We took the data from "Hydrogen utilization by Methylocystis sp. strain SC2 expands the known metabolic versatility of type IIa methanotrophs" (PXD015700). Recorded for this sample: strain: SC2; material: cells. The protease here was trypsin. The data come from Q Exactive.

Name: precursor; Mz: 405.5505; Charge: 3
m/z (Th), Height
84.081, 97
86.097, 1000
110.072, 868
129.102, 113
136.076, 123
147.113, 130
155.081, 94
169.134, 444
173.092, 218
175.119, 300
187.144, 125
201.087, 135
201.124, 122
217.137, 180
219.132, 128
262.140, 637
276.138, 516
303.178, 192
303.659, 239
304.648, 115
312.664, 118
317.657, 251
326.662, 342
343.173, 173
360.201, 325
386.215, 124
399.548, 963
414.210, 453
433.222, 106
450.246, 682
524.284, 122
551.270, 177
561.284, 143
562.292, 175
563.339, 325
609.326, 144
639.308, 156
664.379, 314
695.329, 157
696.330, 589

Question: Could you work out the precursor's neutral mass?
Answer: First m/z − 1.00728, then × 3: 1213.630 Da.

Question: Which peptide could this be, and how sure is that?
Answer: RGEAHTLFGAR (confidence 99%)

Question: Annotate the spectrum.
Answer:
86.097 → immonium L/I
110.072 → immonium H
173.092 → internal EA-CO
175.119 → y1
201.087 → internal EA
276.138 → b5²⁺
303.178 → y3
317.657 → b6-H2O²⁺
326.662 → b6²⁺
343.173 → b3
386.215 → a4
399.548 → p-H2O³⁺
414.210 → b4
433.222 → y4-NH3
450.246 → y4
551.270 → b5
664.379 → y6

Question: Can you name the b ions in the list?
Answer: b3, b4, b5 and b6.

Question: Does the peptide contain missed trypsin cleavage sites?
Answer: Missed cleavages: 1; C-terminal to R1.

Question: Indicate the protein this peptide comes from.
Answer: GNAT family N-acetyltransferase (F7D13_13070, A0ABX6EKG3, Methylocystis rosea), residues 183 to 193; number of other genes with the same peptide: 1.

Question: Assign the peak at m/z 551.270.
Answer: The ion b5 accounts for m/z 551.270: the first 5 residues (RGEAH), charge 1+.